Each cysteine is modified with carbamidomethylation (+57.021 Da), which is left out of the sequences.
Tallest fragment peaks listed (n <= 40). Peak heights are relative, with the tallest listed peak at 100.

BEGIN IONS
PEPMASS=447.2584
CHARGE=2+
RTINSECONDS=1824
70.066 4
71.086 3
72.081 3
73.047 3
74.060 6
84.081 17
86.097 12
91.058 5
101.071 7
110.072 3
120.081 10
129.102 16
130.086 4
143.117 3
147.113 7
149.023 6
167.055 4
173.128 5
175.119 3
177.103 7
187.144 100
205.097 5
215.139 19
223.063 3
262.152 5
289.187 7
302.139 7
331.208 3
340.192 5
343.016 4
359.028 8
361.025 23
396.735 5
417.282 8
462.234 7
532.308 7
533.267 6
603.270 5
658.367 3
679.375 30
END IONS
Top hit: TLFDKAAK
Confidence: 0.99
Theoretical neutral mass: 892.5018 Da
Precursor error: +0.5 ppm
Cleavages seen: 6 of 7
From protein: Small ribosomal subunit protein uS4 (rpsD, A0ABM5LZZ5)
Position in protein: 70-77
Precursor neutral mass: 892.502 Da
Matched peaks: 147.11 = y1, 289.19 = y3, 417.28 = y4, 532.31 = y5, 679.38 = y6, 340.19 = y6(2+), 396.74 = y7(2+), 215.14 = b2, 129.10 = y1-H2O, 130.09 = y1-NH3, 74.06 = a1, 187.14 = a2, 462.23 = int. FDKA, 84.08 = immonium K-NH3, 86.10 = immonium L/I, 120.08 = immonium F

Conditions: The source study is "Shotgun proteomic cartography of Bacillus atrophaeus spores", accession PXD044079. Origin (species): Bacillus atrophaeus ATCC 9372. The sample: strain: ATCC 9372; material: spores; extract: SDS-PAGE single band, trypsin digest. Proteolytic enzyme: trypsin. Instrument = Q Exactive HF.